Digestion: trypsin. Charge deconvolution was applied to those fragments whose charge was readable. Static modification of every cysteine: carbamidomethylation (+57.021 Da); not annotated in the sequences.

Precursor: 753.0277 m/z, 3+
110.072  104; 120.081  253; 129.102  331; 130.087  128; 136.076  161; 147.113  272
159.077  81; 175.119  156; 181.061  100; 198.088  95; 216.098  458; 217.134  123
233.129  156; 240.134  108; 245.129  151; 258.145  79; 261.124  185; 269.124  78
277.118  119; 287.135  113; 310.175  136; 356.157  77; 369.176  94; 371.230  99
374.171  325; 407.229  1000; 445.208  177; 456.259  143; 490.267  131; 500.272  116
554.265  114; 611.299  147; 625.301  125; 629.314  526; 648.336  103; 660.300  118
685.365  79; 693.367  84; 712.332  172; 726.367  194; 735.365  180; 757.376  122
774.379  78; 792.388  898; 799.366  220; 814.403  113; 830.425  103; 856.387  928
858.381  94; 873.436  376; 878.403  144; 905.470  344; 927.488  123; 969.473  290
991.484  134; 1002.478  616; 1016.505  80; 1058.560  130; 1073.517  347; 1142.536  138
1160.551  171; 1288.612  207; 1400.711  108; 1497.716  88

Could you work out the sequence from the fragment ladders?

A neutral mass of 2256.061 Da follows from the precursor at m/z 753.0277 with charge 3+.

In the y series, reading runs from the C-terminus and begins at water plus a proton (19.018):
y1 147.113: +128.095 = K
y2 310.175: +163.062 = Y
y3 407.229: +97.054 = P
y4 554.265: +147.036 = M(+15.99)
y5 625.301: +71.036 = A
y6 712.332: +87.031 = S
y7 799.366: +87.034 = S
y8 856.387: +57.021 = G
y9 969.473: +113.086 = L/I
From the last y ion up to MH+: 1287.60 = an open gap

Stepping through the b ions from the N-terminus, beginning from a proton (1.007):
b2 258.145: +257.138 = a gap that may be E + K, or R + T (this step gives no order)
b3 371.230: +113.085 = L/I
b4 500.272: +129.042 = E
b5 629.314: +129.042 = E
b6 726.367: +97.053 = P
b7 873.436: +147.069 = F
b8 1002.478: +129.042 = E
b9 1073.517: +71.039 = A
b10 1160.551: +87.034 = S
b11 1288.612: +128.061 = Q

From these steps alone: [257.138 Da]LEEPFEASQLGSSAM(ox)PYK. Read L as L or I.

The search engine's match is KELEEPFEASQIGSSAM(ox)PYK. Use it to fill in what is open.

257.138 = KE (calculated 257.138)
Total: 2256.062 Da calculated, 2256.061 Da from the precursor.

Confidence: almost certain
Ions assigned:
147.113 y1
310.175 y2
407.229 y3
554.265 y4
625.301 y5
712.332 y6
799.366 y7
856.387 y8
969.473 y9
258.145 b2
371.230 b3
500.272 b4
629.314 b5
726.367 b6
873.436 b7
1002.478 b8
1073.517 b9
1160.551 b10
1288.612 b11
129.102 y1-H2O
130.087 y1-NH3
490.267 y4-CH4SO
269.124 y4-NH3^2
648.336 y6-CH4SO
735.365 y7-CH4SO
792.388 y8-CH4SO
905.470 y9-CH4SO
240.134 b2-H2O
611.299 b5-H2O
1142.536 b10-H2O
159.077 int(AS)
198.088 int(SQ-H2O)
216.098 int(SQ)
217.134 int(PF-CO)
233.129 int(PY-CO)
245.129 int(PF)
261.124 int(PY)
277.118 int(FE)
287.135 int(ASQ)
374.171 int(EPF)
445.208 int(PFEA)
660.300 int(PFEASQ)
120.081 imm F
136.076 imm Y